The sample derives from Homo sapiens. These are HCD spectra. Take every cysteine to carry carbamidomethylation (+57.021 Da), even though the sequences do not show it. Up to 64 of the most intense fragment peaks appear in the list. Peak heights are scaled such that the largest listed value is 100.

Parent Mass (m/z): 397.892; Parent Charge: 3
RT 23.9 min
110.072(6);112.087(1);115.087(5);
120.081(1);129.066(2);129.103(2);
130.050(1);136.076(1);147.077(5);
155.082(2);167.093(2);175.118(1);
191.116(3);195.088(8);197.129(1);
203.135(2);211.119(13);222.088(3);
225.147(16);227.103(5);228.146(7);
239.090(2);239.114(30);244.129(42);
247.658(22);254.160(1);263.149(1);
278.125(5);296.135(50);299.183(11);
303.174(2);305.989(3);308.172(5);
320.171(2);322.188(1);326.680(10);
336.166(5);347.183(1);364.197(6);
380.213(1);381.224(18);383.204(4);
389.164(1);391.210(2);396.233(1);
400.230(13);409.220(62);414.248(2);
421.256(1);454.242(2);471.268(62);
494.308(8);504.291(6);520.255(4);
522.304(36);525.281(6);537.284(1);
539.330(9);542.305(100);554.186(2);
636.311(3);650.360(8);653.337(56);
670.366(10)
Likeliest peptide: THGLLQAARPQ
Confidence in the match: confident, 99%
Mods: none
Chemical formula: C51H86N18O15
Calculated monoisotopic mass: 1190.6520 Da
Share of listed intensity explained: 83%
Backbone bonds with an ion: 9 of 10
Fragment matches: y1 +Q = 147.077 | y2 +P = 244.129 | y3 +R = 400.230 | y4 +A = 471.268 | y5 +A = 542.305 | y6 +Q = 670.366 | b2 +TH = 239.114 | b3 +G = 296.135 | b4 +L = 409.220 | b5 +L = 522.304 | b6 +Q = 650.360 | y1-H2O = 129.066 | y1-NH3 = 130.050 | y2-NH3 = 227.103 | y3-NH3 = 383.204 | y4-NH3 = 454.242 | y5-NH3 = 525.281 | y6-NH3 = 653.337 | b3-H2O = 278.125 | b4-H2O = 391.210 | b5-H2O = 504.291 | a2 = 211.119 | a4 = 381.224 | a5 = 494.308 | internal HG-CO = 167.093 | internal HG = 195.088 | internal AR = 228.146 | internal RP = 254.160 | internal AAR = 299.183 | internal HGL = 308.172 | internal AARP = 396.233 | internal HGLL = 421.256 | immonium H = 110.072 | immonium R-NH3 = 112.087